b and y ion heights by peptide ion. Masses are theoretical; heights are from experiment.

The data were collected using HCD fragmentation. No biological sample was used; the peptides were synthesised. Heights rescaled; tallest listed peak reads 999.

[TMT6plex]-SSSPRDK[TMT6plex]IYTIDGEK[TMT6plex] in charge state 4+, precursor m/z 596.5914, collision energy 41
[
317.202;90 (b1)
372.714;60 (b5 2+)
376.276;889 (y1)
430.227;150 (b6 2+)
443.935;40 (b8 3+)
491.266;340 (b3)
498.289;80 (b9 3+)
505.318;180 (y2)
531.972;150 (b10 3+)
562.340;999 (y3)
569.666;70 (b11 3+)
608.009;649 (b12 3+)
660.710;60 (y13 3+)
665.398;40 (b8 2+)
670.030;90 (b14 3+)
677.367;779 (y4)
744.420;170 (b5)
746.930;100 (b9 2+)
790.451;250 (y5)
797.454;140 (b10 2+)
859.447;100 (b6)
891.498;120 (y6)
911.509;140 (b12 2+)
1054.562;120 (y7)
]

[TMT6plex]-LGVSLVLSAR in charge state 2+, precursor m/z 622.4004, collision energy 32
[
175.119;999 (y1)
246.156;80 (y2)
333.188;110 (y3)
343.254;559 (b1)
400.276;430 (b2)
446.272;120 (y4)
499.344;270 (b3)
545.341;120 (y5)
586.376;509 (b4)
]

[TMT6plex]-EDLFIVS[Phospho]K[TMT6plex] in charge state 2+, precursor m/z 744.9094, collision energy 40
[
359.213;230 (b1)
376.276;340 (y1)
474.240;999 (b2)
587.324;380 (b3)
734.392;609 (b4)
847.476;310 (b5)
946.545;130 (b6)
1015.579;80 (y6)
]

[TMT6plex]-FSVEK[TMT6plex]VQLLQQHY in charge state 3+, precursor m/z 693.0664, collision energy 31
[
319.140;150 (y2)
377.239;20 (b1)
447.199;20 (y3)
525.323;40 (b5 2+)
574.858;40 (b6 2+)
638.887;160 (b7 2+)
688.341;10 (y5)
693.409;999 (y9 2+)
695.429;200 (b8 2+)
751.971;150 (b9 2+)
816.000;150 (b10 2+)
880.030;140 (b11 2+)
]

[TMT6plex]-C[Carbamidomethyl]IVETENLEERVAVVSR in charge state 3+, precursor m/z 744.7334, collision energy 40
[
175.119;929 (y1)
262.151;240 (y2)
361.219;220 (y3)
390.201;999 (b1)
393.751;390 (y7 2+)
458.272;460 (y8 2+)
460.288;160 (y4)
503.285;759 (b2)
531.325;410 (y5)
579.336;50 (y10 2+)
602.353;649 (b3)
630.393;480 (y6)
636.357;300 (y11 2+)
700.878;50 (y12 2+)
731.396;639 (b4)
751.402;230 (y13 2+)
801.903;130 (b11 2+)
815.923;90 (y14 2+)
832.444;250 (b5)
851.438;130 (b12 2+)
865.458;170 (y15 2+)
886.956;250 (b13 2+)
915.537;50 (y8)
922.000;90 (y16 2+)
936.490;200 (b14 2+)
961.486;270 (b6)
986.025;60 (b15 2+)
1029.541;170 (b16 2+)
1075.529;220 (b7)
1188.613;60 (b8)
]

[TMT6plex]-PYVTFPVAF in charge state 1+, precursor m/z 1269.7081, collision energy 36
[
166.086;30 (y1)
327.223;40 (b1)
490.286;999 (b2)
589.355;859 (b3)
690.402;889 (b4)
837.471;280 (b5)
934.524;50 (b6)
1033.592;40 (b7)
1104.629;30 (b8)
]

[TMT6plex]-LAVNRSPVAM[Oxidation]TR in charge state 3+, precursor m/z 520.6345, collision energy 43
[
175.119;999 (y1)
212.105;130 (y3 2+)
276.167;320 (y2)
343.254;420 (b1)
345.684;30 (y6 2+)
392.256;609 (b5 2+)
414.291;989 (b2)
423.202;20 (y3)
435.772;290 (b6 2+)
484.298;70 (b7 2+)
494.239;80 (y4)
513.360;569 (b3)
533.832;390 (b8 2+)
569.351;500 (b9 2+)
593.308;50 (y5)
609.325;70 (y11 2+)
642.868;30 (b10 2+)
690.360;80 (y6)
777.392;30 (y7)
]

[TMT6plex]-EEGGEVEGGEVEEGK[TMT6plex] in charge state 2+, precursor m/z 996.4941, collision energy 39
[
359.213;619 (b1)
376.276;290 (y1)
433.297;999 (y2)
488.255;529 (b2)
545.277;200 (b3)
562.340;529 (y3)
602.298;250 (b4)
691.382;400 (y4)
731.341;999 (b5)
790.451;280 (y5)
830.409;390 (b6)
919.493;80 (y6)
959.452;450 (b7)
976.515;120 (y7)
1016.473;150 (b8)
1033.536;460 (y8)
1073.495;120 (b9)
1162.579;200 (y9)
1202.537;250 (b10)
1261.647;80 (y10)
1301.606;90 (b11)
1390.690;30 (y11)
1430.648;110 (b12)
1447.711;20 (y12)
1504.733;70 (y13)
1559.691;60 (b13)
1616.713;30 (b14)
1633.775;20 (y14)
]

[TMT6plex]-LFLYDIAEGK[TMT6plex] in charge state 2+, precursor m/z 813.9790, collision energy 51
[
343.254;999 (b1)
376.276;70 (y1)
433.297;160 (y2)
490.323;480 (b2)
562.340;40 (y3)
603.407;120 (b3)
633.377;40 (y4)
746.461;20 (y5)
766.470;20 (b4)
881.497;100 (b5)
]

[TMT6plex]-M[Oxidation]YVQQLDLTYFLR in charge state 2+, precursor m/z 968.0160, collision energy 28
[
175.119;333 (y1)
377.206;333 (b1)
639.337;333 (b3)
812.466;999 (y6)
927.493;500 (y7)
1123.566;333 (b7)
]

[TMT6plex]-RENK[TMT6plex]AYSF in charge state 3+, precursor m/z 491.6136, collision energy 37
[
166.086;999 (y1)
193.639;109 (b1 2+)
253.118;652 (y2)
258.161;109 (b2 2+)
315.182;130 (b3 2+)
386.271;87 (b1)
493.811;174 (b4 2+)
529.330;391 (b5 2+)
610.861;326 (b6 2+)
629.357;261 (b3)
958.520;65 (y6)
1087.562;109 (y7)
]